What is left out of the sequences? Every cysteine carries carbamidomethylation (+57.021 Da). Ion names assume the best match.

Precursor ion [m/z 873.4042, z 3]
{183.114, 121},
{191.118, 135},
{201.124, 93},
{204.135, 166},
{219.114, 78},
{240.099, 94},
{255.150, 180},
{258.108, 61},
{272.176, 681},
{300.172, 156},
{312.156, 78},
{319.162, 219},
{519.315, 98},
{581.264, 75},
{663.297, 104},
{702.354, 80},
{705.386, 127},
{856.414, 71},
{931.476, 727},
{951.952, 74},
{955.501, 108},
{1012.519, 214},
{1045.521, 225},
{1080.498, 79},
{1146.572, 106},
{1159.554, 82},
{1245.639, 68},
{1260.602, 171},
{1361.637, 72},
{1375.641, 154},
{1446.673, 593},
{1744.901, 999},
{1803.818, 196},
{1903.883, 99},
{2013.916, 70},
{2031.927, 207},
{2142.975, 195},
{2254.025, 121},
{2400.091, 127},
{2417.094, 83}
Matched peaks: 319.162 (y3+); 2031.927 (y17+); 1803.818 (y15+); 2142.975 (y18-NH3+); 204.135 (y2+); 183.114 (b2-H2O+); 201.124 (b2+); 2417.094 (y20+); 1080.498 (y18++); 312.156 (b3-H2O+); 581.264 (y5+); 951.952 (y16++); 2013.916 (y17-H2O+)
Proposed peptide: VTEQQEVNTEVHREEVEFDDGK via the M+1 peak (probable)
PTMs: none | Chemical formula: C109H169N31O44 | Monoisotopic mass: 2616.1940 Da | Intensity explained: 22%

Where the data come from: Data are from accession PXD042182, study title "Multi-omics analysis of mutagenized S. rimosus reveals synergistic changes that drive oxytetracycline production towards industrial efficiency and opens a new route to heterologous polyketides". Sampled organism(s): Streptomyces rimosus subsp. rimosus. Sample conditions: material: cells. The peptides come from proteins digested with trypsin. MS instrument: Q Exactive HF. Fragment m/z values are singly charged equivalents where a charge could be assigned, and as recorded otherwise.